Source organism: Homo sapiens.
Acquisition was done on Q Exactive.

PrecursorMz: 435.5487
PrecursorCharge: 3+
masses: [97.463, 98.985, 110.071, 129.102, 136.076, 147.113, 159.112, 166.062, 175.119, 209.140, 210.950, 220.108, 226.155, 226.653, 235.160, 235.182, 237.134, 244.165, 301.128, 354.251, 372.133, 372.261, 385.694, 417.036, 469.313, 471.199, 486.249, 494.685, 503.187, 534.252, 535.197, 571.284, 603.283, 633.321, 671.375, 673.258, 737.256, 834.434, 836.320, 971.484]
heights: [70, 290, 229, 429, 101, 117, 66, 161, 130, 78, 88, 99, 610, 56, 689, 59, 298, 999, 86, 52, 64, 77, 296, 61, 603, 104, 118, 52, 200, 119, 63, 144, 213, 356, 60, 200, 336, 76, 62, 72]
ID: VSM(ox)HYSDPKPK
Estimated confidence: confident, 99%
Monoisotopic mass: 1303.6231 Da | Mass error: +0.9 ppm | Observed mass: 1303.624 Da | Stretches of unproven order: S2-M3, S6-D7
Fragment matches: 244.165 y2, 235.160 y4++, 226.155 y2-H2O, 469.313 y4, 129.102 y1-H2O, 110.071 immonium H, 603.283 y10++, 503.187 int HYSD, 571.284 y10-CH4SO++, 486.249 y8++, 147.113 y1, 471.199 b4, 136.076 immonium Y, 301.128 int HY, 372.261 y3, 834.434 y7, 971.484 y8, 159.112 a2, 372.133 int SM(ox)H, 535.197 int SM(ox)HY, 836.320 b7, 671.375 y6, 354.251 y3-H2O